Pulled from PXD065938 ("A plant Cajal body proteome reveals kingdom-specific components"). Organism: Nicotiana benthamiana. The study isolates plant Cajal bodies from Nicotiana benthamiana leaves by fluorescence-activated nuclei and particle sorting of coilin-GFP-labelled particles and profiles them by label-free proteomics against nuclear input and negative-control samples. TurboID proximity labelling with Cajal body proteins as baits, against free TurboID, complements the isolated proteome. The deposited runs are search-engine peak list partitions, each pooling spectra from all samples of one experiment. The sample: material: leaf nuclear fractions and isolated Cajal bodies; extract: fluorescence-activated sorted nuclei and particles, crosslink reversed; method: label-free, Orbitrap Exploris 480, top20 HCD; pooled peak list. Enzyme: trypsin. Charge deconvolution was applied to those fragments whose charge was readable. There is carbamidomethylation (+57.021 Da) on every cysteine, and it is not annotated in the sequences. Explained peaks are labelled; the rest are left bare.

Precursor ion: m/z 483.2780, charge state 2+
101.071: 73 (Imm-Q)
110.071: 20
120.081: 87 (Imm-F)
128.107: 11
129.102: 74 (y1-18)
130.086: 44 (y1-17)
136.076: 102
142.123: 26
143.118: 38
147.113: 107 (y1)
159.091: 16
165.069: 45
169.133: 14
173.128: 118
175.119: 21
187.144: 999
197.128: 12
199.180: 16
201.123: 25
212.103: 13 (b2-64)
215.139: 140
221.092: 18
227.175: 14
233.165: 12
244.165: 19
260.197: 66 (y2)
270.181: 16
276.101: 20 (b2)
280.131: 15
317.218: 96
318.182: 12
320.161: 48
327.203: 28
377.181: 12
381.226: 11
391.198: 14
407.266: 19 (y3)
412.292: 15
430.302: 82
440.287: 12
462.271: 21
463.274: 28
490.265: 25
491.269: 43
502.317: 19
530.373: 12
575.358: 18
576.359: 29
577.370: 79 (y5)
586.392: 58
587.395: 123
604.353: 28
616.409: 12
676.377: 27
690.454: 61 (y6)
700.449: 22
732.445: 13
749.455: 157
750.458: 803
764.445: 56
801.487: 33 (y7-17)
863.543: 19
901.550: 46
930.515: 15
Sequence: M[+15.9949]QLGLFLK
Confidence: 90%
PTMs: oxidation on M1
Precursor error: -0.1 ppm
Matched intensity: 16%
Backbone bonds with an ion: 5 of 7
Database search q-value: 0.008
Precursor neutral mass: 964.541 Da